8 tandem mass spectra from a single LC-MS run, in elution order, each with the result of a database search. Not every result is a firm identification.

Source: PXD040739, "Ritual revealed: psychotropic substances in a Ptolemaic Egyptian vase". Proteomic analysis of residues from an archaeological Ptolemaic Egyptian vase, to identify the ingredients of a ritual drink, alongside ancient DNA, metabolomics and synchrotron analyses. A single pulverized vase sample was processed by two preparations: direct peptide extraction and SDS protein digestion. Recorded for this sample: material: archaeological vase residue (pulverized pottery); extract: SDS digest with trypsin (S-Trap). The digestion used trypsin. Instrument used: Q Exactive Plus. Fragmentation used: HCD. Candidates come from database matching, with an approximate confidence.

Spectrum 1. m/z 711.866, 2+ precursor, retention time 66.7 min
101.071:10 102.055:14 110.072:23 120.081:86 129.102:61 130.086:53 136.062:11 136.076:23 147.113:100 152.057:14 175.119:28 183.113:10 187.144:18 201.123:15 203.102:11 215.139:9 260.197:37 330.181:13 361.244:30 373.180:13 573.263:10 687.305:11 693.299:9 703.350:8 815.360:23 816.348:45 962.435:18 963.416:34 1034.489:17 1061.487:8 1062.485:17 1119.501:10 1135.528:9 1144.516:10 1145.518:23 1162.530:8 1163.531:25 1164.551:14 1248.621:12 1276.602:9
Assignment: RTN(deam)AENEFVTIK
Match probability: 98%
Alternative assignments: none
Fragment annotation:
102.055	imm. E
120.081	imm. F
129.102	y1-H2O
130.086	y1-NH3
147.113	y1
183.113	int VT-H2O
187.144	int TI-CO
201.123	int VT
215.139	int TI
260.197	y2
361.244	y3
373.180	b3
573.263	b5
687.305	b6
703.350	parent-NH3++
816.348	b7
963.416	b8
1034.489	a9
1062.485	b9
1145.518	b10-H2O
1163.531	b10
1248.621	y11-H2O

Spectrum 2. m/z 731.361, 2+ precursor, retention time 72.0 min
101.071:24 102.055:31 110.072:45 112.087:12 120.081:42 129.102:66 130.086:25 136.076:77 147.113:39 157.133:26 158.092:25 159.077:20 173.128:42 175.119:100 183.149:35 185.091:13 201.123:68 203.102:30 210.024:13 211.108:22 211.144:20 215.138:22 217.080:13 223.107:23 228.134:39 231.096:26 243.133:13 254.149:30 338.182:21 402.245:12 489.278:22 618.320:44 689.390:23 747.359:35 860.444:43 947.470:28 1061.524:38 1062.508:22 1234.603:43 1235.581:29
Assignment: ASLENSLEETK(fo)GR
Match probability: 85%
Alternative assignments: ASLENSLEET(fo)KGR (5%)
The doubt is over which residue is modified.
Fragment annotation, taking the likeliest candidate:
102.055	imm. E
112.087	imm. R-NH3
158.092	y1-NH3
159.077	b2
175.119	y1
254.149	b3-H2O
489.278	y4
618.320	y5
747.359	y6
860.444	y7
947.470	y8
1061.524	y9

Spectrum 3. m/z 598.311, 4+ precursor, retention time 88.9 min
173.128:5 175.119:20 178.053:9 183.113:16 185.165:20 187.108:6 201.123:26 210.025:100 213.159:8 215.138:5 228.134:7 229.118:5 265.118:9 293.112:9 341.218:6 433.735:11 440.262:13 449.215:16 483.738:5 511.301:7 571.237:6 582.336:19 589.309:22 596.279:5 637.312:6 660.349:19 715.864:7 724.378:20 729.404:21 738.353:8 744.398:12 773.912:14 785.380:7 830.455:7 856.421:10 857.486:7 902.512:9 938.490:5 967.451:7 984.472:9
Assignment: EVATNSELVQSGK(cm)SEISELRR
Match probability: 35%
Alternative assignments: none
Fragment annotation:
175.119	y1
201.123	a2
229.118	b2
341.218	int LVQ
660.349	y11++
715.864	y12-NH3++
724.378	y12++
773.912	y13++
830.455	y14++
902.512	y7
938.490	y16++

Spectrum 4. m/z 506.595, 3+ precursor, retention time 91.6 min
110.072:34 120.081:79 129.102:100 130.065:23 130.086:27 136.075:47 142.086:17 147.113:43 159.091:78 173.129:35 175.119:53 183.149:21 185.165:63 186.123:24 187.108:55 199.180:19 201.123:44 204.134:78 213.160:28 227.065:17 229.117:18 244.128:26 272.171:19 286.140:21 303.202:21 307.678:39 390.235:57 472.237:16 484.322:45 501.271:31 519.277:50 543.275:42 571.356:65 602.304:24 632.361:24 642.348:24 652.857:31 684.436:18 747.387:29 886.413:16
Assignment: LGK(cm)DAVEDLESVGK
Match probability: 55%
Alternative assignments: none
Fragment annotation:
129.102	y1-H2O
130.086	y1-NH3
147.113	y1
186.123	y2-H2O
187.108	y2-NH3
204.134	y2
244.128	int SVG
286.140	int DAV
303.202	y3
307.678	y6-H2O++
390.235	y4
472.237	b4
501.271	y5-H2O
519.277	y5
543.275	b5
632.361	y6
642.348	b6
747.387	y7
886.413	b8

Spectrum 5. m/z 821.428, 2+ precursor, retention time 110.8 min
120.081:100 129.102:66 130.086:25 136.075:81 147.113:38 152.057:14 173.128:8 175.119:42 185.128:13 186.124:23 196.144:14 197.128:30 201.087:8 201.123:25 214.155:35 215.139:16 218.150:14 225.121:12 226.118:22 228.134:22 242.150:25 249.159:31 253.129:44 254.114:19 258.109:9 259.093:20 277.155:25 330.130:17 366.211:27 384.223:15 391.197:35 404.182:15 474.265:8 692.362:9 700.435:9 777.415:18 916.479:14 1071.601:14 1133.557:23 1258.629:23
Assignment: (fo)-NKLNDLEEALQQAK
Match probability: 40%
Alternative assignments: none
Fragment annotation:
129.102	y1-H2O
130.086	y1-NH3
147.113	y1
201.123	y2-NH3
218.150	y2
253.129	b2-H2O
254.114	b2-NH3
330.130	int EEA
366.211	b3-H2O
384.223	b3
474.265	y4
916.479	y8
1258.629	y11

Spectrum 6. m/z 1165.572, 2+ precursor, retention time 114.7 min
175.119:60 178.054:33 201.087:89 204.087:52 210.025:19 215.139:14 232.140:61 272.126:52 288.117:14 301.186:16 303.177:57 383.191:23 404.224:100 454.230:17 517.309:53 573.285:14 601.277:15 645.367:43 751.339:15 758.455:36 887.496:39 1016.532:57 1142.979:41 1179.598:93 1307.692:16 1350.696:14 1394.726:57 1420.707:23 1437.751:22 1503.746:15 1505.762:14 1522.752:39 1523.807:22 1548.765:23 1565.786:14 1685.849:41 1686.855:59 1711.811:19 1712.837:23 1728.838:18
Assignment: DEAEALYQTKYQ(deam)ELQITAGR as its M+2 isotope
Match probability: 85%
Alternative assignments: none
Fragment annotation:
175.119	y1
201.087	int EA
215.139	int IT
232.140	y2
272.126	int AEA
288.117	a3
303.177	y3
404.224	y4
517.309	y5
645.367	y6
758.455	y7
887.496	y8
1016.532	y9
1179.598	y10
1307.692	y11

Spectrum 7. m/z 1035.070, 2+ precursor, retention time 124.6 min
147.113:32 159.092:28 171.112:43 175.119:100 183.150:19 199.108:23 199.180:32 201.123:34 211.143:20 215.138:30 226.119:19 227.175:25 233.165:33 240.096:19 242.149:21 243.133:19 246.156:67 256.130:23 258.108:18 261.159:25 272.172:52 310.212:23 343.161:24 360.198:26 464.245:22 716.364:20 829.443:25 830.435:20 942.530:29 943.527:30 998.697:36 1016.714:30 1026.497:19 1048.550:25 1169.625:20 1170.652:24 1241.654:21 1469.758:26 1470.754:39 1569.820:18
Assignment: ILTATVDNAN(deam)ILLQIDNAR
Match probability: 75%
Alternative assignments: ILTATVDN(deam)ANILLQIDNAR (5%)
The doubt is over which residue is modified.
Fragment annotation, taking the likeliest candidate:
175.119	y1
199.180	a2
227.175	b2
246.156	y2
310.212	b3-H2O
343.161	int IDN
360.198	y3
716.364	y6
829.443	y7
942.530	y8
943.527	y8 M+1
1170.652	y10
1470.754	y13
1569.820	y14

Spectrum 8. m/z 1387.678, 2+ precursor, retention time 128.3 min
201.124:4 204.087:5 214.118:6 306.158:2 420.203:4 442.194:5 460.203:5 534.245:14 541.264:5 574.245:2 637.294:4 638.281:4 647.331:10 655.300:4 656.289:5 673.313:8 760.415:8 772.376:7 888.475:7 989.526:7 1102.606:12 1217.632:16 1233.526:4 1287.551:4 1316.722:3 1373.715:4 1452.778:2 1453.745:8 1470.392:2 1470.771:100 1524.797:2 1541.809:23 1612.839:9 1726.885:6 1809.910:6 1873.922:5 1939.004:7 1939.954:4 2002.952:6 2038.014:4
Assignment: VSTGDVNVEM(ox)NAAPGVDLTQLLNNMR
Match probability: 99%
Alternative assignments: none
Fragment annotation:
214.118	int VN
306.158	y2
420.203	y3
442.194	b5-H2O
460.203	b5
534.245	y4
541.264	b6-H2O
647.331	y5
655.300	b7-H2O
656.289	b7-NH3
673.313	b7
760.415	y6
772.376	b8
888.475	y7
989.526	y8
1102.606	y9
1217.632	y10
1233.526	b12
1287.551	b13-NH3
1373.715	y12
1452.778	y13-H2O
1453.745	y13-NH3
1470.771	y13
1524.797	y14-NH3
1541.809	y14
1612.839	y15
1726.885	y16
1873.922	y17
2002.952	y18